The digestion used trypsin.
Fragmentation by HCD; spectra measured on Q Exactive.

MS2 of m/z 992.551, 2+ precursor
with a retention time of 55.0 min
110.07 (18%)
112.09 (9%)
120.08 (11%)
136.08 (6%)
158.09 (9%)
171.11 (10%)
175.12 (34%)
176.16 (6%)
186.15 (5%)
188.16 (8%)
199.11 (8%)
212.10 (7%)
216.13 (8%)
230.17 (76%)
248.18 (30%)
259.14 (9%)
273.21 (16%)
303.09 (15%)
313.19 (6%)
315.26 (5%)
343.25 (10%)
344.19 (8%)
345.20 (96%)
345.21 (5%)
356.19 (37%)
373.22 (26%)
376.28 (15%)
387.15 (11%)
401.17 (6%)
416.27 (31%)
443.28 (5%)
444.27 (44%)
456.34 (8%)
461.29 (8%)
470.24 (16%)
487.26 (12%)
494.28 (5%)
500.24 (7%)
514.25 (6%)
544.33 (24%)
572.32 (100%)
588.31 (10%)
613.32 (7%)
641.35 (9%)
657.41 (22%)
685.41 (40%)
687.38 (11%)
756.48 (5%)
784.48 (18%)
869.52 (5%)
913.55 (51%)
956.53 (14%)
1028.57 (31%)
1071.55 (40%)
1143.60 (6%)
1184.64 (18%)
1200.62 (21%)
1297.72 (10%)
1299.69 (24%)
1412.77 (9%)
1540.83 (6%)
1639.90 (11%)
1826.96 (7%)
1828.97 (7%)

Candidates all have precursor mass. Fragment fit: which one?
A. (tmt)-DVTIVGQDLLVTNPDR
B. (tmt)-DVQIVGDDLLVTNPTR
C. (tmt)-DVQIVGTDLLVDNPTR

Best fit: B
Match counts for b and y ions: 5 for A, 22 for B and 14 for C.

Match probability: 0.99
Assigned peaks: 112.09 -> imm R-NH3, 158.09 -> y1-NH3+, 171.11 -> PT-CO internal, 175.12 -> y1+, 199.11 -> PT internal, 212.10 -> NP internal, 230.17 -> whole tag, 259.14 -> y2-NH3+, 345.20 -> b1+, 356.19 -> y3-NH3+, 373.22 -> y3+, 387.15 -> VGDD internal, 401.17 -> GDDL internal, 416.27 -> a2+, 444.27 -> b2+, 470.24 -> y4-NH3+, 487.26 -> y4+, 544.33 -> a3+, 572.32 -> b3+, 588.31 -> y5+, 641.35 -> y12-H2O++, 657.41 -> a4+, 685.41 -> b4+, 687.38 -> y6+, 756.48 -> a5+, 784.48 -> b5+, 913.55 -> y8+, 956.53 -> b7+, 1028.57 -> y9+, 1071.55 -> b8+, 1143.60 -> y10+, 1184.64 -> b9+, 1200.62 -> y11+, 1297.72 -> b10+, 1299.69 -> y12+, 1412.77 -> y13+, 1540.83 -> y14+, 1639.90 -> y15+